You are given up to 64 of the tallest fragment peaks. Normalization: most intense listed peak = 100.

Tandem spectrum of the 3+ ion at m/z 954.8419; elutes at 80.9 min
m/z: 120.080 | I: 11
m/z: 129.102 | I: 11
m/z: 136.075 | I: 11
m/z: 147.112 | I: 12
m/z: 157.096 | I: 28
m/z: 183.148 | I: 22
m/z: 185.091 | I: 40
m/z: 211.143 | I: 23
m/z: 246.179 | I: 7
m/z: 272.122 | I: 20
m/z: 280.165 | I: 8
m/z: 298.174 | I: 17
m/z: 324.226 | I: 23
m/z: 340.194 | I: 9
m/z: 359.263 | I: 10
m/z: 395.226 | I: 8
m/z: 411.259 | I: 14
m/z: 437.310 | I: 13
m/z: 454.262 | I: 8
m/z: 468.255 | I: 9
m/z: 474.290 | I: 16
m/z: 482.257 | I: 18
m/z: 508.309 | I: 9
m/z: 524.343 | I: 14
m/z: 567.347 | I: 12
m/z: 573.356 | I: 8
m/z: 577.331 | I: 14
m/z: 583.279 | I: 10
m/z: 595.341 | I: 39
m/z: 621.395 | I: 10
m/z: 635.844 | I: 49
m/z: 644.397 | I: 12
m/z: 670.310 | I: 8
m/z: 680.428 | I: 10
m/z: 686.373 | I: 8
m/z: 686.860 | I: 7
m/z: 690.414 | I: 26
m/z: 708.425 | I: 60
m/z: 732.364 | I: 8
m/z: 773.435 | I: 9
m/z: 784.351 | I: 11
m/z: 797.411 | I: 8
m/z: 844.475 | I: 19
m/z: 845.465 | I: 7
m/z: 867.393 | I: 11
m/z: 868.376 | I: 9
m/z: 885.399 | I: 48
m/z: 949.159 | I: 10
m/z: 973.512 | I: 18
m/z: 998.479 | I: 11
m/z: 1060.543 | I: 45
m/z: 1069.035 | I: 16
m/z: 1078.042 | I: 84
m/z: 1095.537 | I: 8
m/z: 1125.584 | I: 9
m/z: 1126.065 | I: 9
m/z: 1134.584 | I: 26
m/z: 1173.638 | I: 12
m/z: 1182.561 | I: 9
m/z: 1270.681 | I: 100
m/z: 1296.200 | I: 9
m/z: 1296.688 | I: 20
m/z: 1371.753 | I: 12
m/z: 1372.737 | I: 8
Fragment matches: 147.112: y1 +K, 246.179: y2 +V, 359.263: y3 +L, 474.290: y4 +D, 573.356: y5 +V, 644.397: y6 +A, 773.435: y7 +E, 844.475: y8 +A, 973.512: y9 +E, 1060.543: y10 +S, 1173.638: y11 +L, 1270.681: y12 +P, 635.844: y12++, 686.373: y13++ +T, 1078.042: y19++, 1134.584: y20++ +L, 1296.200: y23++ +PLL, 185.091: b2 +SP, 272.122: b3 +S, 482.257: b5 +PL, 595.341: b6 +L, 708.425: b7 +L, 129.102: y1-H2O, 1069.035: y19-H2O++, 1125.584: y20-H2O++, 1126.065: y20-NH3++, 577.331: b6-H2O, 690.414: b7-H2O, 157.096: a2, 454.262: a5, 567.347: a6, 680.428: a7, 949.159: precursor-NH3+++, 183.148: int. PL-CO, 211.143: int. PL, 280.165: int. SPL-H2O, 298.174: int. SPL, 324.226: int. PLL, 340.194: int. PK[GG], 395.226: int. PSPL, 411.259: int. SPLL, 437.310: int. PLLL, 468.255: int. PK[GG]Q, 508.309: int. PSPLL, 583.279: int. PK[GG]QD, 621.395: int. PSPLLL, 670.310: int. PK[GG]QDS, 784.351: int. PK[GG]QDSN
Sequence: SPSPLLLPK[GG]QDSNTPLSEAEAVDLVK (very strong)
Mods: a diglycine remnant of ubiquitin on K9
Mass error: +0.6 ppm
Matched intensity: 83%
Bonds covered: 18 of 25
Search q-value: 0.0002
Order not shown by the fragments: S1-P2, P4-L5, P8-N13

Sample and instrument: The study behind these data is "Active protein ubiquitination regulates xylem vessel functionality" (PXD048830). Sample organism: Arabidopsis thaliana. Proteins were digested with trypsin. Spectra from Q Exactive Plus, fragmentation method HCD.